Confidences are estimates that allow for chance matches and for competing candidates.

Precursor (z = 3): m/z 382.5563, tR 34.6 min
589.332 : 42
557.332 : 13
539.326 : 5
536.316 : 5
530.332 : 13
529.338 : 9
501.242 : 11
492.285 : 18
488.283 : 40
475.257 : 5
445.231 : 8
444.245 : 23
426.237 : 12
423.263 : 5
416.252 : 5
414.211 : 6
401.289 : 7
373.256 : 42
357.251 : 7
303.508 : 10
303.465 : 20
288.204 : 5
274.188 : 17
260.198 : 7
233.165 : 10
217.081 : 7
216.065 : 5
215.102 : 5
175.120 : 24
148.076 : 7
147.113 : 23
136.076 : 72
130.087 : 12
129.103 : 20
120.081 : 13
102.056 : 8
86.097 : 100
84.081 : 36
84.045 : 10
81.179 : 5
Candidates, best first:
1. KVDTITDVVR - confident, 99%
Mods: none | Explained intensity: 55% | Backbone bonds with an ion: 6 of 9 | Protein match: Phenylalanine--tRNA ligase alpha subunit (alpha-PheRS, Q9W3J5) | Position in protein: 127-136 | Order not fixed by the main ion series: K1-T4
Marked peaks: K-NH3 immonium = 84.081, L/I immonium = 86.097, y1 = 175.120, internal VD = 215.102, internal DT = 217.081, y2 = 274.188, y3 = 373.256, a4 = 416.252, b4-H2O = 426.237, b4 = 444.245, y4 = 488.283, a5 = 529.338, b5-H2O = 539.326, b5 = 557.332, y5 = 589.332

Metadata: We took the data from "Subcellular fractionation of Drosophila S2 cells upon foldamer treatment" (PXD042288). Biological source: Drosophila melanogaster. The study examines how synthetic foldamers that mimic double-stranded DNA affect the chromatin-bound proteome, with a focus on interference with the origin recognition complex. Drosophila cells were grown with 10 µM foldamer or without foldamer for 48 h, then separated into subcellular fractions for proteomic comparison. Recorded for this sample: material: cultured cells; medium: Schneider's Drosophila medium; time: 48 h. enzyme=trypsin. Acquisition details: instrument Q Exactive HF, fragmentation HCD.